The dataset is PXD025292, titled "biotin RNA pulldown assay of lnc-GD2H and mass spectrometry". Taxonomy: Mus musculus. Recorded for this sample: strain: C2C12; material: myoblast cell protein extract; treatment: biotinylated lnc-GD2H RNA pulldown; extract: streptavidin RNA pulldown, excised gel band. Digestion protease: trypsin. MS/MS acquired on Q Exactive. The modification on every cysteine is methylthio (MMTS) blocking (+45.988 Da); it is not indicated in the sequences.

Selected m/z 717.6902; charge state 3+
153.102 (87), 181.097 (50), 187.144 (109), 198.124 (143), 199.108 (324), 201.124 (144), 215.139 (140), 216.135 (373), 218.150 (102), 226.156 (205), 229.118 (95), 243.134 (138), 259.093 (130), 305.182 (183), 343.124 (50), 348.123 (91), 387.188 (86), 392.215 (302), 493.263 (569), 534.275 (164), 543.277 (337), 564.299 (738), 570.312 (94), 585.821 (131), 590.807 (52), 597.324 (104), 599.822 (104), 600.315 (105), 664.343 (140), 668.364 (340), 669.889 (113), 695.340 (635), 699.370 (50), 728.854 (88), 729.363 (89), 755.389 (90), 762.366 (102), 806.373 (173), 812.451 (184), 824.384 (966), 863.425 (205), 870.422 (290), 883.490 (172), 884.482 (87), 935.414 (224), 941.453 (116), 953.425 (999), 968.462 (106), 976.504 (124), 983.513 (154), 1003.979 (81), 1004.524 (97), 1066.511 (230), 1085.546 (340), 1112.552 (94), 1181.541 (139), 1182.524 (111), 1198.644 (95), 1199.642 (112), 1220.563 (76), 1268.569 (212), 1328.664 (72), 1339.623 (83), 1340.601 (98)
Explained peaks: none
Top candidate: no reliable match